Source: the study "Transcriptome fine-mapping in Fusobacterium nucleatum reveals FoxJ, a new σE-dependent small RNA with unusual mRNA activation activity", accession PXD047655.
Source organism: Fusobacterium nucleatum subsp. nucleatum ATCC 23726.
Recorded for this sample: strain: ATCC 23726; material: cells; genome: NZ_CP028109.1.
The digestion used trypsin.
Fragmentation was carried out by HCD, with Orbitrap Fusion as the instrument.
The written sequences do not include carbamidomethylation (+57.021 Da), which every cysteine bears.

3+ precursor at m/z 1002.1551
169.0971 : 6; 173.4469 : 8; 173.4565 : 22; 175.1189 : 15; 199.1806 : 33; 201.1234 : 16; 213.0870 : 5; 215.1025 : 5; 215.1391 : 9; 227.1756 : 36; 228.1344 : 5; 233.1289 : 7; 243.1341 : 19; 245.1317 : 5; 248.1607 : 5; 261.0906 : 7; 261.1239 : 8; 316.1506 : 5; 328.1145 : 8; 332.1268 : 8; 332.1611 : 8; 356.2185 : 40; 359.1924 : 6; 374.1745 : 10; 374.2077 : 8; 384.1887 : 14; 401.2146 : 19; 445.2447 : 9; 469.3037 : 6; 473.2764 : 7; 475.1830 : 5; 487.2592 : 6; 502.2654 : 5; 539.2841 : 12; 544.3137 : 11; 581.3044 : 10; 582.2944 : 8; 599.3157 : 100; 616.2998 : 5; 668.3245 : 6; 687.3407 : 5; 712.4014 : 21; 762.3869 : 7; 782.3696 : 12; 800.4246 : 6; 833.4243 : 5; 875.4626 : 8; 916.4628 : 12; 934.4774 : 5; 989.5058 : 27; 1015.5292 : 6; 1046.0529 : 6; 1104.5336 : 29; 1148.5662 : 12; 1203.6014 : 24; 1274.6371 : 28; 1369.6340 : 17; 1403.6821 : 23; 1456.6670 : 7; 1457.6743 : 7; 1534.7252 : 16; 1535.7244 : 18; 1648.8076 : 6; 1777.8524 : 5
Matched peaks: b2 = 169.0971; y2 = 248.1607; b3 = 332.1611; y3-NH3 = 359.1924; b4 = 445.2447; y4 = 539.2841; b5 = 544.3137; y5 = 668.3245; b7 = 762.3869; y6 = 782.3696; b8 = 833.4243; b9-H2O = 916.4628; b9 = 934.4774; b10-H2O = 1015.5292; b11 = 1148.5662; y11 = 1369.6340; y12 = 1456.6670; y12 13C = 1457.6743
ID: APYLVSMATVDLSSLSPDDFINEYQTK [99%]
Modified residues: none
Calculated monoisotopic mass: 3003.4423 Da
Explained intensity: 18%
Backbone bonds with an ion: 14 of 26
Source protein: Peptidase S8/S53 domain-containing protein (HMPREF0397_1983, D5RFJ8)
Residues: 233-259
Organism: Fusobacterium nucleatum
Order not shown by the fragments: A1-P2, S6-M7, V10-D11, L12-L15, P17-I21, Y24-Q25, T26-K27
Probable second peptide in the scan: ILELMEAVDNYIPTPER [z=2] - y1 = 175.1189; b2 = 227.1756; b3 = 356.2185; y3 = 401.2146; b4 = 469.3037; y4 = 502.2654; y5 = 599.3157; y6 = 712.4014; b7 = 800.4246; y7 = 875.4626; y8 = 989.5058; y9 = 1104.5336; y10 = 1203.6014; y11 = 1274.6371; y12 = 1403.6821; y13 = 1534.7252